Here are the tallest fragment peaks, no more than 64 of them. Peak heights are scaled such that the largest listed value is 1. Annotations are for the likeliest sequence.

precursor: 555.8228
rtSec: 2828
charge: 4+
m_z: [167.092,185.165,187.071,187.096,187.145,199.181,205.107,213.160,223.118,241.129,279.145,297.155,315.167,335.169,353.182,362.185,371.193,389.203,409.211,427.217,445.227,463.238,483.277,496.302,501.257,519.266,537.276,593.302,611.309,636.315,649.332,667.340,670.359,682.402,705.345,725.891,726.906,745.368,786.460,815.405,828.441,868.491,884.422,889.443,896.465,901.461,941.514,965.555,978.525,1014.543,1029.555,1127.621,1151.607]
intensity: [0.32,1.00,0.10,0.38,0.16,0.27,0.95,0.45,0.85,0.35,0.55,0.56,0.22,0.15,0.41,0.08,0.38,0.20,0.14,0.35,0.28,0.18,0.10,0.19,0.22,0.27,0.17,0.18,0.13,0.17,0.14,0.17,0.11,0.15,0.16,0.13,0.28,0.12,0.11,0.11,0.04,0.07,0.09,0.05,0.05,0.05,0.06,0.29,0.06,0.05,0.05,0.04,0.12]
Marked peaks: y_4 496.302, y_6 682.402, y_8 868.491, y_9 965.555, y_9^2 483.277, y_13^2 725.891, b_9 1014.543, b_10 1127.621, a_2 199.181
Candidates, best first:
- ILSTLNKEDLKPSVSVALHR [probable, 90%]
Elemental formula: C98H170N28O30
Mass error: -0.8 ppm
Intensity explained: 10%
Backbone bonds with an ion: 7 of 19
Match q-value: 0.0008
Taxon: Plasmodium falciparum
Order taken from the database: I1-K7, E8-D9, S13-V14, S15-V16, A17-R20

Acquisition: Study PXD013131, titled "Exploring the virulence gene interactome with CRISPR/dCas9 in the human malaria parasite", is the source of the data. Organism(s): Plasmodium falciparum 3D7. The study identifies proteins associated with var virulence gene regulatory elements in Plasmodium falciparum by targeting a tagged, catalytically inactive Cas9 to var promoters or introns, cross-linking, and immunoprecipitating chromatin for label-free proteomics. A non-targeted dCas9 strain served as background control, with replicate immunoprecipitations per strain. The sample: strain: 3D7. Protease: trypsin. Tandem mass spectra were obtained on Q Exactive HF-X by means of HCD fragmentation.